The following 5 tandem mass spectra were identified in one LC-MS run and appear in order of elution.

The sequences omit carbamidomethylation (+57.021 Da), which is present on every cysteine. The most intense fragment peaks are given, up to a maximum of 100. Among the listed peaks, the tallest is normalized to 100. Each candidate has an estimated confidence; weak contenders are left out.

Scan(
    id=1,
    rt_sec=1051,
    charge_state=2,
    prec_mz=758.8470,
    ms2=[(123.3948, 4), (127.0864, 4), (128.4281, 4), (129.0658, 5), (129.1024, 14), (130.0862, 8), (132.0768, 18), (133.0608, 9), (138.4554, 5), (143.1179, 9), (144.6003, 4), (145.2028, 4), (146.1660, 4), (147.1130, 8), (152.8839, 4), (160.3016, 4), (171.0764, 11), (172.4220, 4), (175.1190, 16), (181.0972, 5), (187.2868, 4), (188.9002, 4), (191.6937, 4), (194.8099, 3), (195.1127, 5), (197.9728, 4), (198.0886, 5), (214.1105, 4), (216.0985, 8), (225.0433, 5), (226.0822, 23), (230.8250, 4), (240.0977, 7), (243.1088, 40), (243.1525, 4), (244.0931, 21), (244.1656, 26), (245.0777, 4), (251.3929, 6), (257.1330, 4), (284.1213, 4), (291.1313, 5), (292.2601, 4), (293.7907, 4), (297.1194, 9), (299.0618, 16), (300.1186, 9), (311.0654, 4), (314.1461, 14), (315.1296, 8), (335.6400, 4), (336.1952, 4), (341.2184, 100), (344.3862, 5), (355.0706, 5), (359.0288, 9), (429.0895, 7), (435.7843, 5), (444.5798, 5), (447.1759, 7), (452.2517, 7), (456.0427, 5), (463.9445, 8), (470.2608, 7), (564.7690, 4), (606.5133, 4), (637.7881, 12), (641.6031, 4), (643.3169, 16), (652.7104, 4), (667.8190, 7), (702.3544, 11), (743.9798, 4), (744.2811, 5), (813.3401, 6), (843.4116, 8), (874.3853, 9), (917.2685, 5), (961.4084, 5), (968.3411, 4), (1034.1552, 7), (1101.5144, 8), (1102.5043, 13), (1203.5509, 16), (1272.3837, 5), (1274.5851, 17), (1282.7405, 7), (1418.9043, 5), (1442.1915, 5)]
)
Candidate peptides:
* NQATGSN[+0.9840]AQSSEPPK, 0.90
* NQATGSNAQ[+0.9840]SSEPPK, 0.05
Formula: C60H97N19O27
Precursor error: -0.4 ppm
Share of listed intensity explained: 40%
Cleavages seen: 7 of 14
Order taken from the database: N1-Q2, G5-S11
Peak labels under the best match:
129.1024 → y1-H2O
130.0862 → y1-NH3
147.1130 → y1
226.0822 → b2-NH3
243.1088 → b2
244.1656 → y2
297.1194 → b3-NH3
314.1461 → b3
315.1296 → internal N[+0.9840]AQ
341.2184 → y3
452.2517 → y4-H2O
470.2608 → y4
1102.5043 → y11
1203.5509 → y12
1274.5851 → y13

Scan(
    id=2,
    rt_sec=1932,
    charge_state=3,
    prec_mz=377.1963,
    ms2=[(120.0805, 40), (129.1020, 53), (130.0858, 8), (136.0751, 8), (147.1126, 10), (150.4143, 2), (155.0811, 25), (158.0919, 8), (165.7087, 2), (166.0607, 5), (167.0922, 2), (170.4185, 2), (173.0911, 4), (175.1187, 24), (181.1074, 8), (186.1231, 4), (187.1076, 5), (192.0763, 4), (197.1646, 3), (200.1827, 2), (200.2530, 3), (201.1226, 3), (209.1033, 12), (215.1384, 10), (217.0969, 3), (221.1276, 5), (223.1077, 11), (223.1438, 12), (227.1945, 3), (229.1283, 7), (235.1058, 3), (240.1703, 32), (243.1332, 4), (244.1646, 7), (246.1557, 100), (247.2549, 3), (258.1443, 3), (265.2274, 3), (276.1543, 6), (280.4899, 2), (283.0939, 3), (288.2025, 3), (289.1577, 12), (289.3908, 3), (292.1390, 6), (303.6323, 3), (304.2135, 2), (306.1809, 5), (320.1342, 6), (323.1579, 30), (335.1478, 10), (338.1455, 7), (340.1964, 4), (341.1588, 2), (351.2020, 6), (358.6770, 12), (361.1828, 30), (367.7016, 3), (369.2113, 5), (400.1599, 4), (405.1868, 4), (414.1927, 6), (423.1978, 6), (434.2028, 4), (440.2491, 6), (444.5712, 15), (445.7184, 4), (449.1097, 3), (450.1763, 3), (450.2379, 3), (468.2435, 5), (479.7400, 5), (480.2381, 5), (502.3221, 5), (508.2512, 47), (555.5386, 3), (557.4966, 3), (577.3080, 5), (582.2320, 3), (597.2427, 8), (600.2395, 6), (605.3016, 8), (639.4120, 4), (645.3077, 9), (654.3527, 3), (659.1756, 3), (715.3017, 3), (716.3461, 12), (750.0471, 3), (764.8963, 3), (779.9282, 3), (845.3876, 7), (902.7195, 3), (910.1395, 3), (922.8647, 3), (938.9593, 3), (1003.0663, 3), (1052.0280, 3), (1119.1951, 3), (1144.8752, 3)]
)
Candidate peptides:
* [+43.0058]-KIEAHFDAR, 0.98
Formula: C49H76N16O15
Precursor error: -0.5 ppm
Share of listed intensity explained: 50%
Cleavages seen: 8 of 8
Order taken from the database: none
Peak labels:
120.0805 → imm F
158.0919 → y1-NH3
175.1187 → y1
181.1074 → internal AH-CO
209.1033 → internal AH
215.1384 → internal IE-CO
229.1283 → y2-NH3
243.1332 → internal IE
246.1557 → y2
320.1342 → internal EAH-H2O
323.1579 → y5++
338.1455 → internal EAH
358.6770 → y6++
361.1828 → y3
400.1599 → internal HFD
414.1927 → y7-H2O++
423.1978 → y7++
434.2028 → b7-NH3++
468.2435 → b4-NH3
479.7400 → y8++
480.2381 → y8++ iso1
508.2512 → y4
605.3016 → b5-NH3
645.3077 → y5
716.3461 → y6
845.3876 → y7

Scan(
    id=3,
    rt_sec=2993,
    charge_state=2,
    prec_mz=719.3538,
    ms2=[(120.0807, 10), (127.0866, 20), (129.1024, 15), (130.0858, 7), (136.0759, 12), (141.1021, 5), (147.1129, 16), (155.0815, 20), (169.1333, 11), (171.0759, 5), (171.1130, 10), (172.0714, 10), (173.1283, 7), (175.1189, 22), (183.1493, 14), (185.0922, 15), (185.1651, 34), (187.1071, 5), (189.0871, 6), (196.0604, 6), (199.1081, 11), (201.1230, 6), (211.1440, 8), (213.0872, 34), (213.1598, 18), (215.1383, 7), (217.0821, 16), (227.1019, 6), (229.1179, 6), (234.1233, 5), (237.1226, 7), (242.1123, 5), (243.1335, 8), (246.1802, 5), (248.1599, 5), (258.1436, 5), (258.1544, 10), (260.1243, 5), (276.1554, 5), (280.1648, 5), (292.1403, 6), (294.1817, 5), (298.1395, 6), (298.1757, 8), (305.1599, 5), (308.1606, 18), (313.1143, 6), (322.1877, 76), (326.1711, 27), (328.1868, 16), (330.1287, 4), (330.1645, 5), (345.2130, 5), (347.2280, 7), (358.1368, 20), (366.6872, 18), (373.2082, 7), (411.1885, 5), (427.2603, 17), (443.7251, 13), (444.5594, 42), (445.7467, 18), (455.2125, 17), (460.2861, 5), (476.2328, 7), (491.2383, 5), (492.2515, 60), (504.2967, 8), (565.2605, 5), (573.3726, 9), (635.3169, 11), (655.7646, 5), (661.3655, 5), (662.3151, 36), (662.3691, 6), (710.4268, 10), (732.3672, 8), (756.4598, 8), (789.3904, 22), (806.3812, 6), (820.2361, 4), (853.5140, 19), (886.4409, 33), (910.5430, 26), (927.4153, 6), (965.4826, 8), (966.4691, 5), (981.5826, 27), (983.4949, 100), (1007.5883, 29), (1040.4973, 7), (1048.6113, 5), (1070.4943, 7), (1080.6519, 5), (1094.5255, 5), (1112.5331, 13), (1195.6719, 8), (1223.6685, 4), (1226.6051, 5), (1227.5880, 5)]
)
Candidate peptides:
* DPIEPPGPPTN[+0.9840]FR, 0.99
Formula: C65H96N16O21
Precursor error: -0.4 ppm
Share of listed intensity explained: 51%
Cleavages seen: 9 of 12
Order taken from the database: D1-P2, P9-N11
Peak labels:
120.0807 → imm F
127.0866 → internal PG-CO
155.0815 → internal PG
171.1130 → internal PT-CO
175.1189 → y1
183.1493 → internal PI-CO
185.0922 → a2
189.0871 → internal TN[+0.9840]-CO
199.1081 → internal PT
211.1440 → internal PI
213.0872 → b2
215.1383 → internal IE-CO
217.0821 → internal TN[+0.9840]
227.1019 → internal EP
243.1335 → internal IE
298.1757 → a3
305.1599 → y2-NH3
308.1606 → b3-H2O
322.1877 → y2
326.1711 → b3
366.6872 → y6++
411.1885 → internal PPTN[+0.9840]
443.7251 → y8++
455.2125 → b4
492.2515 → y9++
565.2605 → internal PGPPTN[+0.9840]
635.3169 → y5
732.3672 → y6
789.3904 → y7
886.4409 → y8
965.4826 → y9-H2O
966.4691 → y9-NH3
983.4949 → y9
1094.5255 → y10-H2O
1112.5331 → y10

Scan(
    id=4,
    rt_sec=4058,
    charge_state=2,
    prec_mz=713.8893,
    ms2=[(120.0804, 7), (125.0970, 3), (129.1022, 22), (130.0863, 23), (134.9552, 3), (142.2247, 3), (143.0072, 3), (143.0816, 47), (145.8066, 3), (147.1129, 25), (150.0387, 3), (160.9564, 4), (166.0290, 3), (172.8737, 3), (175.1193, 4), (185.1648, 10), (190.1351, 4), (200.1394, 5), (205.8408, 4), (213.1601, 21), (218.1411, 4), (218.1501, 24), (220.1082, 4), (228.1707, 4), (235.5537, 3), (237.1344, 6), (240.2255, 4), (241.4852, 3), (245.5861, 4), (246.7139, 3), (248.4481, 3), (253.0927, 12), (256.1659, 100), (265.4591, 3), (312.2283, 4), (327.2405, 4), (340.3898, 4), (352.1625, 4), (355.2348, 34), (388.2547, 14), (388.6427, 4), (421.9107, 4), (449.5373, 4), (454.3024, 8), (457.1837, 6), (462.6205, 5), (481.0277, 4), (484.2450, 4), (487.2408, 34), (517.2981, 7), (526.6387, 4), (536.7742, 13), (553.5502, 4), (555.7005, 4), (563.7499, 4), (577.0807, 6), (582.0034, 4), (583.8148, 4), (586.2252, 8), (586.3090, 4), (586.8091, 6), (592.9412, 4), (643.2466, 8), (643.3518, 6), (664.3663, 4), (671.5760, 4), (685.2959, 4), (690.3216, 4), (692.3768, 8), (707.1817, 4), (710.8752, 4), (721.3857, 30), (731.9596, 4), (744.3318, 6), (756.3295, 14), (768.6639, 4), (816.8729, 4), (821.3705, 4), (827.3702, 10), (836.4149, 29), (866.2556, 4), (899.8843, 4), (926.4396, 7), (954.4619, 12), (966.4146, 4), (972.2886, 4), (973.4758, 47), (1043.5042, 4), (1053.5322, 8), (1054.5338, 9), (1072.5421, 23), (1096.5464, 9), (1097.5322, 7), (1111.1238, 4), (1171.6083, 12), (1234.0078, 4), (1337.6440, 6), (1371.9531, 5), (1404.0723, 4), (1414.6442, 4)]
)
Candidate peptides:
* [+43.0058]-VLVVHDGFEGLAK, 0.99
Formula: C65H103N17O19
Precursor error: +1.7 ppm
Share of listed intensity explained: 65%
Cleavages seen: 12 of 12
Order taken from the database: none
Peak labels:
120.0804 → imm F
129.1022 → y1-H2O
130.0863 → y1-NH3
143.0816 → b1
147.1129 → y1
185.1648 → internal LV-CO
200.1394 → y2-H2O
213.1601 → internal LV
218.1501 → y2
228.1707 → a2
237.1344 → internal VH
253.0927 → internal HD
256.1659 → b2
312.2283 → internal LVV
327.2405 → a3
352.1625 → internal VHD
355.2348 → b3
388.2547 → y4
454.3024 → b4
457.1837 → internal HDGF
487.2408 → y9++
517.2981 → y5
536.7742 → y10++
586.3090 → y11++
664.3663 → y6
721.3857 → y7
836.4149 → y8
973.4758 → y9
1054.5338 → y10-H2O
1072.5421 → y10
1096.5464 → b10
1171.6083 → y11

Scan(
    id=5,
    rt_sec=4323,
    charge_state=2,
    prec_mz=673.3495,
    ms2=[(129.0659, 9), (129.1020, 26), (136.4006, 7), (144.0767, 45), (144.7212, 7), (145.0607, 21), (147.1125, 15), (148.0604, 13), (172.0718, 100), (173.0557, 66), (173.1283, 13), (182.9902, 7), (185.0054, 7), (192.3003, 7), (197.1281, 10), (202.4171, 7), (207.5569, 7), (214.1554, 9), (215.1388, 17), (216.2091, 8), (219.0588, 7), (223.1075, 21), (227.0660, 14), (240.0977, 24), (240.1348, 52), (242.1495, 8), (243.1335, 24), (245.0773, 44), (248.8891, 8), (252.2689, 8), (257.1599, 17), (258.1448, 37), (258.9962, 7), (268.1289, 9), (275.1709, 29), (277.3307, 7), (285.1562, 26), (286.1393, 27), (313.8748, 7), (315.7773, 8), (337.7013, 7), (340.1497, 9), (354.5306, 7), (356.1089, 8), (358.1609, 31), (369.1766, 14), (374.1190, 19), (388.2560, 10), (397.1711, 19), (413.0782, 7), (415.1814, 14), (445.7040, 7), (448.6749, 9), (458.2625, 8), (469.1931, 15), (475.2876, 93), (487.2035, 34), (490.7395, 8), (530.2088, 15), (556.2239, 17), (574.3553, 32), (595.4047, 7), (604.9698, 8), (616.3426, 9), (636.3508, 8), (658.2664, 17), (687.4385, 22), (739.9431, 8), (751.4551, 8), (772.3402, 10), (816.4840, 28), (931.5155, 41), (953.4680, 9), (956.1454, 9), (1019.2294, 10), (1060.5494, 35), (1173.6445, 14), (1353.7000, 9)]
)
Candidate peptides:
* [+43.0058]-Q[+0.9840]LEDELVSLQK, 0.98
Formula: C57H96N14O23
Precursor error: +5.3 ppm
Share of listed intensity explained: 48%
Cleavages seen: 10 of 10
Order taken from the database: none
Peak labels:
129.1020 → y1-H2O
145.0607 → a1
147.1125 → y1
173.0557 → b1
257.1599 → y2-H2O
258.1448 → a2
268.1289 → b2-H2O
275.1709 → y2
286.1393 → b2
340.1497 → internal LED-H2O
356.1089 → internal EDE-H2O
358.1609 → internal LED
374.1190 → internal EDE
388.2560 → y3
397.1711 → b3-H2O
415.1814 → b3
458.2625 → y4-NH3
475.2876 → y4
487.2035 → internal LEDE
530.2088 → b4
574.3553 → y5
687.4385 → y6
772.3402 → b6
816.4840 → y7
931.5155 → y8
1060.5494 → y9
1173.6445 → y10

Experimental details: The biological material was derived from Homo sapiens. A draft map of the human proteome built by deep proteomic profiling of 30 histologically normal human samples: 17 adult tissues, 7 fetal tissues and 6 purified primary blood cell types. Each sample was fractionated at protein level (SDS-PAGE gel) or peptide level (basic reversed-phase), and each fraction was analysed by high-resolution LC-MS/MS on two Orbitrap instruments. Sample conditions: clinical group: histologically normal; time: adult; material: heart; extract: basic reversed-phase peptide fractionation; method: basic reversed-phase fractionation, LTQ Orbitrap Elite; fraction: 21. Digestion of the proteins employed trypsin. Fragmentation mode: HCD.